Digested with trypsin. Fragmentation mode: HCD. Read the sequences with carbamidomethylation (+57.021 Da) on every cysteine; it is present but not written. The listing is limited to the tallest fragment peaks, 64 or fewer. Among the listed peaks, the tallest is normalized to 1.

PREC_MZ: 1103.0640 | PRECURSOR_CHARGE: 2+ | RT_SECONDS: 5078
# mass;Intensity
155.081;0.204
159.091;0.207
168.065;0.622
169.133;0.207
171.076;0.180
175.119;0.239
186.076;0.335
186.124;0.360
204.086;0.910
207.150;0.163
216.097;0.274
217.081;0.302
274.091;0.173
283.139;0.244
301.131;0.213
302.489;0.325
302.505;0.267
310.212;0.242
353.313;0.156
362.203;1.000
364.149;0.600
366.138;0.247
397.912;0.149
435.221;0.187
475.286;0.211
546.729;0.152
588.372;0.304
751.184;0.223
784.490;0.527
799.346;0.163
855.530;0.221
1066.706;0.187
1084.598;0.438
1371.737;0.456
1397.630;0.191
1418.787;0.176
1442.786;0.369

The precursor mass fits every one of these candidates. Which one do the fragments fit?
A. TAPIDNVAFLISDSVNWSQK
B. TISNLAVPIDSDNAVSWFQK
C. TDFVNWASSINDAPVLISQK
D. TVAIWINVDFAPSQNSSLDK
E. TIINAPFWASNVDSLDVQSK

(C)
Matched b and y ions by option: 1 for A, 0 for B, 10 for C, 0 for D and 1 for E.

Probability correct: 99%
Fragment assignments:
362.203,y3
475.286,y4
588.372,y5
784.490,y7
855.530,y8
1084.598,y10
1371.737,y13
1442.786,y14
217.081,b2
364.149,b3
216.097,int. SQ
301.131,int. NW
310.212,int. PVL
159.091,imm. W